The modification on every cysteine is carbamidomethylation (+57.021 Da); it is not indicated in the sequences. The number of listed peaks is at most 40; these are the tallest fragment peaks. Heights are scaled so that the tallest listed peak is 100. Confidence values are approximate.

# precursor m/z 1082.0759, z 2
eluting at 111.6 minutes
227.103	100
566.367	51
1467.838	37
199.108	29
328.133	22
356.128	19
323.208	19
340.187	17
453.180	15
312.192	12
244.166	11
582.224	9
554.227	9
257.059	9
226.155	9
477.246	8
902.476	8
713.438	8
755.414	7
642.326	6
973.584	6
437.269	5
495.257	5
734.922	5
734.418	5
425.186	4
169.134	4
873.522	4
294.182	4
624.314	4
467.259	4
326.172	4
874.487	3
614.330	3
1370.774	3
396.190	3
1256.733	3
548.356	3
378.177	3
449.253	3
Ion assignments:
y2 +PK: 244.166
y5 +PPK: 566.367
y6 +F: 713.438
y8 +FI: 973.584
y11 +PSV: 1256.733
y13 +GG: 1370.774
y14 +P: 1467.838
y14++: 734.418
y2-H2O: 226.155
int. PVP: 294.182
int. PPK: 323.208
int. VPE: 326.172
int. PEI: 340.187
int. PGGPS: 396.190
int. PGGPSV: 495.257
y14++ isotope: 734.922
Best match: CPVPEIPGGPSVFIFPPKPK, probability 0.90
Mods: only the fixed ones
Formula: C104H159N23O25S
Error: -10.4 ppm
Intensity explained: 39%
Cleavages seen: 7 of 19
Observed mass: 2162.137 Da
Residues the ladder does not order: C1-I6, P10-V12, F13-I14, P16-K18, P19-K20

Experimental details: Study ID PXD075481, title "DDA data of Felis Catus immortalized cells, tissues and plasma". Sample from Felis catus. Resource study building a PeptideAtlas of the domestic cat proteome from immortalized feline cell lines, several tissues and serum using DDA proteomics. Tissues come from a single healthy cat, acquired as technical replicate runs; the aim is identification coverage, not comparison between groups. Conditions of this sample: material: brain tissue; health: healthy. Digestion: trypsin. These are HCD spectra acquired on Q Exactive HF.